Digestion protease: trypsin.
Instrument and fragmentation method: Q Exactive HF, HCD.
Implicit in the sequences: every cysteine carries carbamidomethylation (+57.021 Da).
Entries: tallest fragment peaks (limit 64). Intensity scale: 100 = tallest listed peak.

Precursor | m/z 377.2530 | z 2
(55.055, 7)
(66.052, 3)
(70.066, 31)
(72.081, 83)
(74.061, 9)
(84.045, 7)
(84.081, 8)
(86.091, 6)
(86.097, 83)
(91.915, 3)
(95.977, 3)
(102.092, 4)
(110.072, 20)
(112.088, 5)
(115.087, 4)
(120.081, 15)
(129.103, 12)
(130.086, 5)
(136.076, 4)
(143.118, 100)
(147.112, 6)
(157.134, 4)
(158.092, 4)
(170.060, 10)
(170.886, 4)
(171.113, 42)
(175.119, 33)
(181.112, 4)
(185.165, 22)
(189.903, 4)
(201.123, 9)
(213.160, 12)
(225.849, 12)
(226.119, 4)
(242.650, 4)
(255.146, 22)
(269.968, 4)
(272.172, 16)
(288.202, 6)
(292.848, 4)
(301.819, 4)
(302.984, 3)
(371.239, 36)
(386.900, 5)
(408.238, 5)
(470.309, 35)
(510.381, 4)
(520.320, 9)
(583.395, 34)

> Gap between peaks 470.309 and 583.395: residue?
For a gap of 113.086, the match is leucine or isoleucine (L/I), with residue mass 113.084.

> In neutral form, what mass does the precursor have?
Result 752.491 Da; calc: (m/z − 1.00728) × 2.

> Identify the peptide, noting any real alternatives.
AVLVVPR
How sure: firm
Could also be: -

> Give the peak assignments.
P immonium = 70.066, V immonium = 72.081, L/I immonium = 86.097, R-17 immonium = 112.088, a2 = 143.118, y1-17 = 158.092, b2 = 171.113, y1 = 175.119, int. VL-28 = 185.165, int. VL = 213.160, y2-17 = 255.146, y2 = 272.172, y3 = 371.239, y4 = 470.309, y5 = 583.395

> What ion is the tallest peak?
That peak, m/z 143.118, is a2: the first 2 residues (AV), charge 1+, minus CO.